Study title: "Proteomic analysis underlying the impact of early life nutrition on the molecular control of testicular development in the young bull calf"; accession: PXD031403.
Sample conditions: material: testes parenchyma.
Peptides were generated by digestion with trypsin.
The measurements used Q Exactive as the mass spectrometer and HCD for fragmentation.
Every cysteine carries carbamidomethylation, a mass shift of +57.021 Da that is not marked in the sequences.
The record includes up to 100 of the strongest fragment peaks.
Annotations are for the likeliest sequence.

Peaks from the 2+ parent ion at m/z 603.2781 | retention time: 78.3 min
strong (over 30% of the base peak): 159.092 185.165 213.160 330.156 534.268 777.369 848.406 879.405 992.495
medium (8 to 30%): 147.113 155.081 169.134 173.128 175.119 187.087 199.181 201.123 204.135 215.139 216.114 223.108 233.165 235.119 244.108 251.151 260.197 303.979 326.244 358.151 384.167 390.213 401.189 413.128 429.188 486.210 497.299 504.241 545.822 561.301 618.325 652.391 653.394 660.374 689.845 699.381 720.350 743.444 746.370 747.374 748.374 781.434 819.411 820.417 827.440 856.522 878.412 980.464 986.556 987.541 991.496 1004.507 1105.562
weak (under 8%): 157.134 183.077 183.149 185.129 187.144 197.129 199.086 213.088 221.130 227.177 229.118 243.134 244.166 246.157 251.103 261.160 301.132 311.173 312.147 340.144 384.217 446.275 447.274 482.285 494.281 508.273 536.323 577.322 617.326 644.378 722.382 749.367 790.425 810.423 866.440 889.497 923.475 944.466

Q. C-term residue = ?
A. Lysine [K].

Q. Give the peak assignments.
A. 147.11 -> y1, 204.14 -> y2, 390.21 -> y3, 534.27 -> y5, 720.35 -> y6, 777.37 -> y7, 848.41 -> y8, 358.15 -> b4, 429.19 -> b5, 486.21 -> b6, 340.14 -> b4-H2O, 330.16 -> a4, 301.13 -> internal GGW, 159.09 -> immonium W

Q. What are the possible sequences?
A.
  GGGWAGWGSWGK	99%
Probable co-eluting peptide: VLLMELEEAR/2 at m/z 601.83, with 175.12 -> y1, 213.16 -> b2, 246.16 -> y2, 326.24 -> b3, 504.24 -> y4, 617.33 -> y5, 746.37 -> y6